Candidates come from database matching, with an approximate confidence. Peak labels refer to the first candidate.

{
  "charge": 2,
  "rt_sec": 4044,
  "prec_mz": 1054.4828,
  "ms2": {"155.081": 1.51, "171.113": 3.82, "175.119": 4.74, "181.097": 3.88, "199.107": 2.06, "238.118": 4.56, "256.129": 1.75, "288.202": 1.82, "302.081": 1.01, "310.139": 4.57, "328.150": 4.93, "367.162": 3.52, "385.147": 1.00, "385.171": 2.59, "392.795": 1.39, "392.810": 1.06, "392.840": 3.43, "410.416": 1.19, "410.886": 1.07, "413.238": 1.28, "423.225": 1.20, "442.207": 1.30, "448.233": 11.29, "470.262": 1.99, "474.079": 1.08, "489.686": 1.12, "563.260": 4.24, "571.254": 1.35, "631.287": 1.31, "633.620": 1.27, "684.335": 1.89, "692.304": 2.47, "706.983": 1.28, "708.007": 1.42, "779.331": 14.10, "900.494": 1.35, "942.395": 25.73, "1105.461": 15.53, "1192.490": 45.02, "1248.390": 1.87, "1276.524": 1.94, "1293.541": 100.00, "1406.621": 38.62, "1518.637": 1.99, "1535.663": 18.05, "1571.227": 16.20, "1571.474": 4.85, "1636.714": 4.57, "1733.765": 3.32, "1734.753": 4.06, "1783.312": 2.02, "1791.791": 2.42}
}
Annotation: 155.08 internal GP; 171.11 b2; 175.12 y1; 181.10 internal PT-H2O; 199.11 internal PT; 238.12 internal GPT-H2O; 256.13 internal GPT; 288.20 y2; 310.14 internal PTE-H2O; 328.15 internal PTE; 385.17 internal GPTE; 448.23 y3; 563.26 y4; 684.34 b7-H2O; 692.30 y5; 779.33 y6; 942.40 y7; 1105.46 y8; 1192.49 y9; 1276.52 y10-NH3; 1293.54 y10; 1406.62 y11; 1518.64 y12-NH3; 1535.66 y12; 1636.71 y13; 1733.77 y14
Call: LGFGPTEITSYYSEDC[Carbamidomethyl]IR (0.99)
Elemental formula: C93H138N22O32S; Mass error: -2.7 ppm; Bonds covered: 15 of 17; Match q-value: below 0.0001; From protein: Dipeptidyl peptidase 3 (G4VG40); Residues the ladder does not order: L1-G2, F3-G4

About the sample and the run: Taxonomy: Schistosoma mansoni. Experimental condition: material: esophageal fragment of adult worm; time: adult, 45 days after mouse infection. Peptides were produced with trypsin as the protease. Instrument: Q Exactive HF.